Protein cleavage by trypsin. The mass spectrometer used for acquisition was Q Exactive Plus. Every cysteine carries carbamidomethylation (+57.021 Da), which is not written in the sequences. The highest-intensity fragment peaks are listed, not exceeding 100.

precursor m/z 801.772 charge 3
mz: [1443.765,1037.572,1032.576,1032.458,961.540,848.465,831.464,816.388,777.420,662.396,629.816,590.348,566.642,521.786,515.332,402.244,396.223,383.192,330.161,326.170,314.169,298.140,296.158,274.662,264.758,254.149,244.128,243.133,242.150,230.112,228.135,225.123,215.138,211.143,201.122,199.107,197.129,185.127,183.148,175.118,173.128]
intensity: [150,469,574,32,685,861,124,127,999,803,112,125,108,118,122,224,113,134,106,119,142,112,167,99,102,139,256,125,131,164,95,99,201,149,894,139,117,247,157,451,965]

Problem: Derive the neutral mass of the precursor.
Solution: From (m/z − 1.00728) × 3 we get 2402.294 Da.

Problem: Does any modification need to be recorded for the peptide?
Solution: No.

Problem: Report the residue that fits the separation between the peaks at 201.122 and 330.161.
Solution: It works out to 129.039, which fits glutamate (E) (residue mass 129.043).

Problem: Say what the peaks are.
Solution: 173.128: a2; 175.118: y1; 185.127: int. AL; 201.122: b2; 215.138: int. LE-CO; 225.123: int. LE-H2O; 228.135: int. IN; 243.133: int. LE; 244.128: int. ATA; 330.161: b3; 402.244: y3; 515.332: y4; 629.816: b12++; 662.396: y5; 777.420: y6; 848.465: y7; 961.540: y8; 1032.576: y9; 1037.572: y19++

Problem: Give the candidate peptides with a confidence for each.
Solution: SLEPFGDRATALLALADFIINR
ID confidence: 99%

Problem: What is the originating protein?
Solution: Uncharacterized protein (PTTT1_LOCUS47475, A0A8J9SHV6), residues 170 to 191.